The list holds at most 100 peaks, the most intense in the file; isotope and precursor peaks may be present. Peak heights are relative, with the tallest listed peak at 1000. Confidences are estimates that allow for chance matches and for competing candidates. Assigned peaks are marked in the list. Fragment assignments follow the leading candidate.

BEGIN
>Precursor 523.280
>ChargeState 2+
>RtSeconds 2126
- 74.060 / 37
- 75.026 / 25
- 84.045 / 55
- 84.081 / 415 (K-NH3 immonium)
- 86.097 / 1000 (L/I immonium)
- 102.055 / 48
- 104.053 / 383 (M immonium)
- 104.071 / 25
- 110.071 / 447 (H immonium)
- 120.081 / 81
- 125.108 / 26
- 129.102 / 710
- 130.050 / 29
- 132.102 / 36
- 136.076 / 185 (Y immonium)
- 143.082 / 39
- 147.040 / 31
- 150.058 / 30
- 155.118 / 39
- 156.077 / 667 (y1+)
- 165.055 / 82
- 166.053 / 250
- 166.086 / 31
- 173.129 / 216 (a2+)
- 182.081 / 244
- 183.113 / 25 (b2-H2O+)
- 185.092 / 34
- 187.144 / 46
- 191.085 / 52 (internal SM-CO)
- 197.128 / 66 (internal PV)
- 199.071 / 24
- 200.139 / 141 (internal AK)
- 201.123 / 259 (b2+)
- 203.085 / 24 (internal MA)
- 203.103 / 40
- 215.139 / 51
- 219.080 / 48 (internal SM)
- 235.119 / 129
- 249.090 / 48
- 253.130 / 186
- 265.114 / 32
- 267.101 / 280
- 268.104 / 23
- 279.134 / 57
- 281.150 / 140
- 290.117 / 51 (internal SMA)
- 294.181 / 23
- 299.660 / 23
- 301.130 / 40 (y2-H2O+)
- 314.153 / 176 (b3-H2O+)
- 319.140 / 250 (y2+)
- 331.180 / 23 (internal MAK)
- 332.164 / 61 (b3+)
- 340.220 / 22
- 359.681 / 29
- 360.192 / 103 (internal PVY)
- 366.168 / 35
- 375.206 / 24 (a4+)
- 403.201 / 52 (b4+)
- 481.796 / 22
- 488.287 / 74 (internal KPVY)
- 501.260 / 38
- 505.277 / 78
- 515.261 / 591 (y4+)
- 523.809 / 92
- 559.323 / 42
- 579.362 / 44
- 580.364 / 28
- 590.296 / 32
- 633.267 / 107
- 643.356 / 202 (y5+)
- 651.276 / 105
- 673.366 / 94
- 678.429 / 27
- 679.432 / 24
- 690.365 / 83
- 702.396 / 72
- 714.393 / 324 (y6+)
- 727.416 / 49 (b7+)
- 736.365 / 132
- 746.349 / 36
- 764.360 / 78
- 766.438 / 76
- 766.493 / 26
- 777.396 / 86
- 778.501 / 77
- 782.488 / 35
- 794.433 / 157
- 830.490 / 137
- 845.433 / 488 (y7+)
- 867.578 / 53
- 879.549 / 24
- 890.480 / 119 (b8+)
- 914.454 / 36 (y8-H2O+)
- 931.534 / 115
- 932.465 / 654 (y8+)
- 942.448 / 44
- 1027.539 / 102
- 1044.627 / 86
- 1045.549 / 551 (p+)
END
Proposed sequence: LSMAKPVYH
Est. probability: 0.99
Modified residues: none
Explained intensity: 60%
Cleavages seen: 7 of 8
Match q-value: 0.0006
From protein: U5 small nuclear ribonucleoprotein 200 kDa helicase (SNRNP200, O75643)
Position in protein: 1540-1548
Species: Homo sapiens
Measured neutral mass: 1044.545 Da
Stretches of unproven order: P6-V7

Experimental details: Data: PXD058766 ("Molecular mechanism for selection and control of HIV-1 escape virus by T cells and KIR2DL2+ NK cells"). Species listed for the study: Homo sapiens and Human immunodeficiency virus 1. Enzyme: none (no digestion step). Source instrument: Q Exactive HF.